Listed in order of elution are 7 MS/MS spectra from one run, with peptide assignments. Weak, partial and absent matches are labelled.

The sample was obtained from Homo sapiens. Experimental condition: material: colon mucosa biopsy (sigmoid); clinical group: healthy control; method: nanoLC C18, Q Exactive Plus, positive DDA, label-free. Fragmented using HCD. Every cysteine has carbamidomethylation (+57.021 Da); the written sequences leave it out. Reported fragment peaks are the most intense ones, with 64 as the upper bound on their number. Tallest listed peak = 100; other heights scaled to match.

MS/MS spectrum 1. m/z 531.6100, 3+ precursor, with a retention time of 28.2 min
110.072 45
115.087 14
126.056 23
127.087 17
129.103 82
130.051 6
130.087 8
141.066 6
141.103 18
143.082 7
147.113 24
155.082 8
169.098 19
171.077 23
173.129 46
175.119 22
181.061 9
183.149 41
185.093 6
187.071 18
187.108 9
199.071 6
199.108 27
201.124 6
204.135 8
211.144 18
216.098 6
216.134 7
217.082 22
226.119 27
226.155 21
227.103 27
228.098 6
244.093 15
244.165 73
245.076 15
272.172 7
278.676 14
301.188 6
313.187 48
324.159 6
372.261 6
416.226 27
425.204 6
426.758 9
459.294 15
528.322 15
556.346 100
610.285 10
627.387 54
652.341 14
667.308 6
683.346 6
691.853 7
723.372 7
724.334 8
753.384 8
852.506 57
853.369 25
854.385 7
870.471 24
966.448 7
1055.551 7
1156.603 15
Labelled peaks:
y1	147.113
y2	244.165
y3	372.261
y4	459.294
y5	556.346
y5(2+)	278.676
y6	627.387
y9	870.471
y12	1055.551
y13	1156.603
y15(2+)	691.853
b2	211.144
b8	723.372
b11	966.448
y1-H2O	129.103
y1-NH3	130.087
y2-H2O	226.155
y15-NH3(2+)	683.346
a2	183.149
int. TGG	216.098
int. GGE	244.093
int. PSK	313.187
int. PPE	324.159
int. PPET	425.204
Rank 1: LPPETGGAGGEAPSKPK
ID confidence: very likely
Next best: none in contention
Mass error: -7.8 ppm
Intensity explained: 49%
Source protein: Breast carcinoma-amplified sequence 1 (BCAS1, O75363)
Order taken from the database: L1-P2, P3-E4, G6-A8, G9-E11

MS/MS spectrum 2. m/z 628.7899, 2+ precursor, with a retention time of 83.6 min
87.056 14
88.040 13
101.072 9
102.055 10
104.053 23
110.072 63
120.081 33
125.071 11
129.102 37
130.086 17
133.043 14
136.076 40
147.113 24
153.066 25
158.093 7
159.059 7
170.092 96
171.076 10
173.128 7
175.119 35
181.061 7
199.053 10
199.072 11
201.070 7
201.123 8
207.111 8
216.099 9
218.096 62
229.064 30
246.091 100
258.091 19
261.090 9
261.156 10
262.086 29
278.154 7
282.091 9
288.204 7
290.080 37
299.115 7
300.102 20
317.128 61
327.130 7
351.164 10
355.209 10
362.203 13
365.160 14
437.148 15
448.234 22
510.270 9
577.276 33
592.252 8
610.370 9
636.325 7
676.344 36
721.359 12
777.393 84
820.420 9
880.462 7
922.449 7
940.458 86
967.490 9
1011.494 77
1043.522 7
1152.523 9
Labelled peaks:
y1	175.119
y2	288.204
y3	448.234
y4	577.276
y5	676.344
y6	777.393
y7	940.458
y8	1011.494
b2	246.091
b3	317.128
y1-NH3	158.093
y7-H2O	922.449
b2-NH3	229.064
b3-H2O	299.115
b3-NH3	300.102
a1	87.056
a2	218.096
int. TV-CO	173.128
int. TV	201.123
int. EC-CO	262.086
int. EC	290.080
imm. E	102.055
imm. M	104.053
imm. C(cam)	133.043
imm. Y	136.076
Rank 1: NMAYTVECLR
ID confidence: near certain
Next best: none in contention
Mass error: -2.9 ppm
Intensity explained: 59%
Source protein: Cytochrome b-c1 complex subunit 2, mitochondrial (UQCRC2, P22695)
Order taken from the database: N1-M2

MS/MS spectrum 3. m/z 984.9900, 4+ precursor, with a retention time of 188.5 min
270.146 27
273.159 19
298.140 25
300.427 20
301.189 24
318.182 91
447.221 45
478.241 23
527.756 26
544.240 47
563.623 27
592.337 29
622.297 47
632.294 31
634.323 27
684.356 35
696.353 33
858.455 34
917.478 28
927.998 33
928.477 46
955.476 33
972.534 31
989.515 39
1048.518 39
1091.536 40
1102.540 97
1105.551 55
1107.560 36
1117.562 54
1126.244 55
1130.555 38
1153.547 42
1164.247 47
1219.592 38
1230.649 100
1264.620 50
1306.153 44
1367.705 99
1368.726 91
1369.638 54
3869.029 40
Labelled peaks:
y9	989.515
y10	1117.562
y11	1230.649
y12	1367.705
y12(2+)	684.356
b3	318.182
b4	447.221
b6	632.294
b5-NH3	544.240
Rank 1: FGLENAYNNFRPTLETVDSGTELHIQRPEMVASTV with an M+1 precursor
ID confidence: toss-up
Next best: none in contention

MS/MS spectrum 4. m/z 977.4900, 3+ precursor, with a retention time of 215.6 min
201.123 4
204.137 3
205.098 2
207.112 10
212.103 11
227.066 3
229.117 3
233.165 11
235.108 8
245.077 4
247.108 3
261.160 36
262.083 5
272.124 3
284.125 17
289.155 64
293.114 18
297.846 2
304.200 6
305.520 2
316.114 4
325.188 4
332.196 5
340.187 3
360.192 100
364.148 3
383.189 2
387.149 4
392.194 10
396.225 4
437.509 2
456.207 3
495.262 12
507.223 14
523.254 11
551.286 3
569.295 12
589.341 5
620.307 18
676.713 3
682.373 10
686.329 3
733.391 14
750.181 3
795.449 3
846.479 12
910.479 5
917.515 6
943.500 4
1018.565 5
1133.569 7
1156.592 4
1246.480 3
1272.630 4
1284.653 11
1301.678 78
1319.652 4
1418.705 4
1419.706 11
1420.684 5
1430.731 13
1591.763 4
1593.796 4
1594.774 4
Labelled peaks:
y3	392.194
y4	507.223
y5	620.307
y6	733.391
y7	846.479
y8	917.515
y9	1018.565
y10	1133.569
y12	1301.678
y13	1430.731
y14	1593.796
y12-NH3	1284.653
int. PAD	284.125
int. AYE	364.148
int. PADTA	456.207
int. PADTAL	569.295
Rank 1: (ac)-ITGRYSNRLYAYEPADTALLLDNMK
ID confidence: very likely
Next best: none in contention
Mass error: -5.5 ppm
Intensity explained: 34%
Source protein: Anterior gradient protein 2 homolog (AGR2, O95994)
Order taken from the database: I1-A11, P14-A15, N23-K25

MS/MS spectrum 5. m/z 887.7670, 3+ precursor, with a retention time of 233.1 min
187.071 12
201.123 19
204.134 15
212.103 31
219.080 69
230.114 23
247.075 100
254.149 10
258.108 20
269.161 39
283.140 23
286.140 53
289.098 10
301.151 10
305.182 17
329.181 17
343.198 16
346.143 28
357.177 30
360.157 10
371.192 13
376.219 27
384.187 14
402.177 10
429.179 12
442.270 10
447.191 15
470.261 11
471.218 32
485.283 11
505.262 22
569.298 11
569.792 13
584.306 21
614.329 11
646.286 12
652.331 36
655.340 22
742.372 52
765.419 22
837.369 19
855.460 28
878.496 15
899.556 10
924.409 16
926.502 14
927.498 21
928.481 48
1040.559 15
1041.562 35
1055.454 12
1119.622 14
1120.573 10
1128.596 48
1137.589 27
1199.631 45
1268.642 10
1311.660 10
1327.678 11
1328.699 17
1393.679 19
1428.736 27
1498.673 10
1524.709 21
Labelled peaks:
y2	269.161
y3	384.187
y4	471.218
y5	584.306
y6	655.340
y7	742.372
y8	855.460
y9	926.502
y11	1137.589
y11(2+)	569.298
y12	1268.642
y14	1498.673
b3	286.140
b4	357.177
b5	470.261
b15	1524.709
y11-NH3	1120.573
a4	329.181
a5	442.270
int. ADA	258.108
int. PNA	283.140
int. ALSA	343.198
int. ADAL	371.192
Rank 1: VADALTN(deam)AVAHVDDMPNALSALSDLH
ID confidence: near certain
Next best: none in contention
Mass error: +1.5 ppm
Intensity explained: 35%
Source protein: Hemoglobin subunit alpha (HBA1, P69905)
Order taken from the database: V1-D3, T6-V12, P16-N17, L25-H26

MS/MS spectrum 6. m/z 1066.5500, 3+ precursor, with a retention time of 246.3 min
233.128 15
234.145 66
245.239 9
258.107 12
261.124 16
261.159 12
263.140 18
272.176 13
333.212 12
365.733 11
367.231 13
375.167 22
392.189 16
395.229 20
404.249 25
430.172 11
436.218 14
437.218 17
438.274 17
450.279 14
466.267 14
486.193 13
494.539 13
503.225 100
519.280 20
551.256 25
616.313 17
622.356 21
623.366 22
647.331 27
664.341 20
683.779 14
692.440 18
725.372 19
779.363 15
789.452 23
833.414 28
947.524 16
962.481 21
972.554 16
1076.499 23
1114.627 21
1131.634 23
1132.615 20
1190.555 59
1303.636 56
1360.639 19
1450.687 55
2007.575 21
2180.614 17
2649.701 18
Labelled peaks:
y2	234.145
y3	333.212
y4	404.249
y5	519.280
y6	647.331
y7	833.414
y9	1076.499
y10	1190.555
y11	1303.636
y12	1450.687
b5	466.267
b7	692.440
b11	1131.634
b8-NH3	789.452
b11-NH3	1114.627
a5	438.274
int. PY-CO	233.128
int. PY	261.124
int. LF	261.159
int. PYN	375.167
int. LPSP	395.229
int. NEW	430.172
int. PYNQ	503.225
int. PYNQL	616.313
int. PSPILN	622.356
Rank 1: ALPSPILNPDIPYNQLFINNEWQDAVSK with an M+1 precursor
ID confidence: very likely
Next best: none in contention
Intensity explained: 63%
Source protein: Aldehyde dehydrogenase X, mitochondrial (ALDH1B1, P30837)
Order taken from the database: A1-P5, N8-I11, P12-L16, N20-E21, S27-K28

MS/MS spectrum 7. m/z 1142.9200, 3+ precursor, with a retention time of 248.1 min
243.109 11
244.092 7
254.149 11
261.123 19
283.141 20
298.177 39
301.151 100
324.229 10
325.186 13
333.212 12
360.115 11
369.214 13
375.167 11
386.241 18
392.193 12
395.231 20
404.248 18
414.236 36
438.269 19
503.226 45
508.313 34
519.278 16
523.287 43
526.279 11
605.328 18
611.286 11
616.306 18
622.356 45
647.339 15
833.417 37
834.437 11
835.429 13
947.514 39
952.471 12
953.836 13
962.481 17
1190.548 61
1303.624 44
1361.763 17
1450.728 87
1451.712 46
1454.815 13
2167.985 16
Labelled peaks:
y3	333.212
y4	404.248
y5	519.278
y6	647.339
y7	833.417
y10	1190.548
y11	1303.624
b4	301.151
b5	414.236
y4-H2O	386.241
b4-H2O	283.141
int. LPS	298.177
int. PIL	324.229
int. LNP	325.186
int. ALPS	369.214
int. PYN	375.167
int. LPSP	395.231
int. PILN	438.269
int. PYNQ	503.226
int. PSPIL	508.313
int. PYNQL	616.306
int. PSPILN	622.356
Rank 1: SAAALPSPILNPDIPYNQLFINNEWQDAVSK with an M+1 precursor
ID confidence: very likely
Next best: none in contention
Intensity explained: 59%
Source protein: Aldehyde dehydrogenase X, mitochondrial (ALDH1B1, P30837)
Order taken from the database: S1-A4, P6-F20, N22-E24, V29-K31